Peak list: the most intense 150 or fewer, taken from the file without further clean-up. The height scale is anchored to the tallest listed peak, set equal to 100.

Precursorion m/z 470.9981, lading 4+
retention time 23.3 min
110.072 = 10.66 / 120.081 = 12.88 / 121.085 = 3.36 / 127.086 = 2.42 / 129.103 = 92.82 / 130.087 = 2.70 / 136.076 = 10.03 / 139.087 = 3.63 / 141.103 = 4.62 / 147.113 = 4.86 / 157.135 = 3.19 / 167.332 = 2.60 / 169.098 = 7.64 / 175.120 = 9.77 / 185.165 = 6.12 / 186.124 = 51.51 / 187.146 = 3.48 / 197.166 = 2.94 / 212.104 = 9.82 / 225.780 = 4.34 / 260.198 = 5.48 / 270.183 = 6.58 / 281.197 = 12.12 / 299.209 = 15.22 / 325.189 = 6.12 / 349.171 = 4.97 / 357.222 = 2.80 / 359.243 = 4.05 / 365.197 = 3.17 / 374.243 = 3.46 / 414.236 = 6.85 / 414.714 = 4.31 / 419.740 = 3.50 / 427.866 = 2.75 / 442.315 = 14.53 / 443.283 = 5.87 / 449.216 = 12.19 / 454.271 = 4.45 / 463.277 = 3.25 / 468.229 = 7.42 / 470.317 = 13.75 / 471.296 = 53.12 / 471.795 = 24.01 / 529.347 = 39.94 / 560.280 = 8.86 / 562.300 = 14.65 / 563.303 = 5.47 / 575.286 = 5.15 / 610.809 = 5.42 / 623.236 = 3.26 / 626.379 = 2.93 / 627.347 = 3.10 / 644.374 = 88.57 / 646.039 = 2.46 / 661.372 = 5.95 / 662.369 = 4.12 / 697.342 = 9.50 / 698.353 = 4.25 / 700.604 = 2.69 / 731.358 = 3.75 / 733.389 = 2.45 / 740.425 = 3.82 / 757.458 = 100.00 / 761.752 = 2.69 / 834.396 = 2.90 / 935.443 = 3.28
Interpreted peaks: 175.120 y1 | 560.280 y6 | 697.342 y7 | 349.171 y7²⁺ | 834.396 y8 | 935.443 y9 | 468.229 y9²⁺ | 575.286 y11²⁺ | 610.809 y12²⁺ | 449.216 b3 | 562.300 b4 | 661.372 b5 | 733.389 b13²⁺ | 110.072 Imm-H | 136.076 Imm-Y | 563.303 b4 isotope | 662.369 b5 isotope
Best match: RYELVATITHHGSGPSR, 99%
Calculated mass: 1879.9653 Da
Mass error: -1.1 ppm
Share of listed intensity explained: 15%
Cleavages seen: 10 of 16
Order not fixed by the main ion series: R1-E3, T7-I8, G12-S13, G14-S16

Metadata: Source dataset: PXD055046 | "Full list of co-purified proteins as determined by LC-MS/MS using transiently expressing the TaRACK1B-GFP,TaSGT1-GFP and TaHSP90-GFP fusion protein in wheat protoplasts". Source organism: Triticum aestivum. The sample: material: protoplasts; genotype: transient expression of TaSGT1-GFP; treatment: bait TaSGT1-GFP; time: 16 h after transfection; extract: immunoprecipitation eluate. Digestion of the proteins employed trypsin. Fragmented using HCD.